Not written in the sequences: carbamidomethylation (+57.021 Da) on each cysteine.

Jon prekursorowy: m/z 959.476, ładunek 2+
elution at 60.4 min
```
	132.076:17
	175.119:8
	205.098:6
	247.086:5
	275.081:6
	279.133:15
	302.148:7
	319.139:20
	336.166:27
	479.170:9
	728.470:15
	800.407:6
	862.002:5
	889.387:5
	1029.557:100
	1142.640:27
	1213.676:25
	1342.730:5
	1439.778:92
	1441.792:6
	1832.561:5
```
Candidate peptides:
1. GFNCPEAIGEDVVELLR (very high, 99%)
Mods: only the fixed ones
Calculated monoisotopic mass: 1916.9302 Da
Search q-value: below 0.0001
Neutral mass: 1916.937 Da
Fragment matches: y9 at 1029.56, y13 at 1439.78, y10 at 1142.64, y11 at 1213.68, b3 at 319.14, y6 at 728.47, b4 at 479.17, y1 at 175.12, b2 at 205.10, internal-NC at 275.08, y14(2+) at 800.41, y12 at 1342.73, b8 at 889.39, internal-NC-CO at 247.09

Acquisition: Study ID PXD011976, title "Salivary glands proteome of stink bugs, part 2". The sample originates from Nezara viridula. The sample: material: salivary glands; sex and stage: mature female; extract: soluble protein extract, trypsin digest. Proteolysis: trypsin. Measured on Q Exactive Plus.